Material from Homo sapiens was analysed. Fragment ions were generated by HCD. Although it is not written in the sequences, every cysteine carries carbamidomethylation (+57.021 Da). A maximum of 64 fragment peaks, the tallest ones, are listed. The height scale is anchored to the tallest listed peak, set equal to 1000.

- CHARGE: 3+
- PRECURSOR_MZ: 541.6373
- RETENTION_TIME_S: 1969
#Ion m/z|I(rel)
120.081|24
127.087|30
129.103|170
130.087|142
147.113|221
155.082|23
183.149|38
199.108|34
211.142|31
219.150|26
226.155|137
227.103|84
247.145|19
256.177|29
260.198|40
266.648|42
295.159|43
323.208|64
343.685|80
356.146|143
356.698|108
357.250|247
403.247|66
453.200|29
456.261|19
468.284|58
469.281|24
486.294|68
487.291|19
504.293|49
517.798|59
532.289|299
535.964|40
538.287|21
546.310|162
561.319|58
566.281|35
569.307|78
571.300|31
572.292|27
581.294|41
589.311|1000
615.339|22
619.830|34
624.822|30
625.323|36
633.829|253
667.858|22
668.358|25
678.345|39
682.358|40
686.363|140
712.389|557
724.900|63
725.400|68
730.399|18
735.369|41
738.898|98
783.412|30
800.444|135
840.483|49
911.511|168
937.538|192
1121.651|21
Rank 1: RVFEGPPKPEEPLK
Certainty: 0.99
Runners-up: nothing close
Modifications: none; Theoretical neutral mass: 1621.8828 Da; Precursor error: +4.5 ppm; Explained intensity: 93%; Protein match: Neutral cholesterol ester hydrolase 1 (NCEH1, Q6PIU2); Residues: 93-106; Precursor neutral mass: 1621.890 Da; Stretches of unproven order: R1-V2
Fragment matches:
589.311: b5
712.389: y6
532.289: b4
633.829: b11++
357.250: y3
147.113: y1
937.538: y8
129.103: y1-H2O
911.511: b8
546.310: y10++
356.146: internal-PEE
130.087: y1-NH3
686.363: b6
226.155: internal-PK
356.698: y6++
738.898: b13++
227.103: internal-PE
343.685: b6++
569.307: b10++
725.400: y13-H2O++ M+1
486.294: y4
403.247: b3
323.208: internal-PPK
724.900: y13-H2O++
517.798: y9++
468.284: y4-H2O
561.319: a5
840.483: y7
504.293: a4
295.159: b5++
266.648: b4++
581.294: internal-PKPEE
682.358: b12++
260.198: y2
535.964: parent-NH3+++
678.345: internal-PPKPEE
625.323: b11-H2O++ M+1
566.281: internal-PEEPL
199.108: internal-PE-CO
571.300: b5-H2O
127.087: internal-GP-CO
624.822: b11-H2O++
783.412: b7
453.200: internal-PEEP
256.177: b2
219.150: internal-VF-CO
668.358: b6-H2O
120.081: b2-NH3++
155.082: internal-GP
615.339: y5
456.261: b8++
247.145: internal-VF